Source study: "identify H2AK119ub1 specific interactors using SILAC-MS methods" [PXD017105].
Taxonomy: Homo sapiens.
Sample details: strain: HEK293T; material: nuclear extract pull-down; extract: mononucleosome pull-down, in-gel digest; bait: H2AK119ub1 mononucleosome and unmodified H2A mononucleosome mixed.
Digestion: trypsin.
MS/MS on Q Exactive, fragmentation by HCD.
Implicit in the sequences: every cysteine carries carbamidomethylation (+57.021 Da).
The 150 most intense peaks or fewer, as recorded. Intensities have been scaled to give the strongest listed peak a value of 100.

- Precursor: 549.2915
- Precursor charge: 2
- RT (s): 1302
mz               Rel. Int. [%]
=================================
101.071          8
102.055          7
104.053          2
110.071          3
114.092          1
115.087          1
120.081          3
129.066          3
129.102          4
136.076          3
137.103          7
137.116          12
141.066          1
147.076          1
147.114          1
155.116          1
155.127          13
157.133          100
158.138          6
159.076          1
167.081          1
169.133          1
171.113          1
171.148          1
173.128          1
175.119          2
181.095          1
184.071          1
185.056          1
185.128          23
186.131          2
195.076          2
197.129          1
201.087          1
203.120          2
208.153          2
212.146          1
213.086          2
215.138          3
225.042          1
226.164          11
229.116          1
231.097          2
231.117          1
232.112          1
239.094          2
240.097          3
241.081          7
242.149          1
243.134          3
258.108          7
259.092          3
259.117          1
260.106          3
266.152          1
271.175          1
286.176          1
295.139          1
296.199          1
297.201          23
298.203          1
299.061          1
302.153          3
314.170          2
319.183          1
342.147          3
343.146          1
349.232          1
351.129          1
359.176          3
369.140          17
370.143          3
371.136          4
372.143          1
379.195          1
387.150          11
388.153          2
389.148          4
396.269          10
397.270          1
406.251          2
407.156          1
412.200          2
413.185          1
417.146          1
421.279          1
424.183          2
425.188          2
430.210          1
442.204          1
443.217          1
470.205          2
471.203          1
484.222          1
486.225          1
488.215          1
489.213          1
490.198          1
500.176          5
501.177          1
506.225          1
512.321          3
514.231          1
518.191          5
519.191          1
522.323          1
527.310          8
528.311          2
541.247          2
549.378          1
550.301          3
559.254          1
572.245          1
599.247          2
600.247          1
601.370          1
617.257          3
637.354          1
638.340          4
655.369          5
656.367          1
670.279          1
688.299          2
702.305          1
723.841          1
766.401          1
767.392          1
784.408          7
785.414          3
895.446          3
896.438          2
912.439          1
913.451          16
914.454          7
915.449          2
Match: AIEEQMVAAK[Label:13C(6)15N(2)], almost certain
Calculated monoisotopic mass: 1096.5678 Da
Matched intensity: 78%
Cleavages seen: 8 of 9
Protein match: RNA cytidine acetyltransferase (NAT10, Q9H0A0)
Location: 913-922
Organism: Homo sapiens
Peak assignments: {"157.133": "a(2)", "185.128": "b(2)", "297.201": "y(3)", "369.140": "internal-EEQ-H2O", "913.451": "y(8)", "155.127": "y(1)", "137.116": "y(1)-H2O", "387.150": "internal-EEQ", "226.164": "y(2)", "396.269": "y(4)", "527.310": "y(5)", "101.071": "Imm-Q", "784.408": "y(7)", "914.454": "y(8) 13C", "241.081": "internal-EE-H2O", "258.108": "internal-EQ", "102.055": "Imm-E", "158.138": "a(2) 13C", "655.369": "y(6)", "518.191": "internal-EEQM", "371.136": "internal-EQM-H2O", "638.340": "y(6)-NH3", "389.148": "internal-EQM", "370.143": "internal-EEQ-H2O 13C", "359.176": "internal-QMV", "895.446": "y(8)-H2O", "215.138": "internal-IE-CO", "259.092": "internal-EE", "240.097": "internal-EQ-H2O", "785.414": "y(7) 13C", "260.106": "internal-QM", "302.153": "internal-MVA", "243.134": "internal-IE", "388.153": "internal-EEQ 13C", "186.131": "b(2) 13C", "314.170": "b(3)", "208.153": "y(2)-H2O", "203.120": "internal-MV-CO", "231.097": "internal-EE-CO", "528.311": "y(5) 13C", "104.053": "Imm-M", "231.117": "internal-MV", "232.112": "internal-QM-CO", "298.203": "y(3) 13C", "430.210": "internal-QMVA", "656.367": "y(6) 13C", "171.113": "internal-VA", "766.401": "y(7)-H2O", "519.191": "internal-EEQM 13C", "372.143": "internal-EQM-H2O 13C", "702.305": "b(6)", "397.270": "y(4) 13C", "443.217": "b(4)", "488.215": "internal-EQMV", "242.149": "internal-VAA", "286.176": "a(3)"}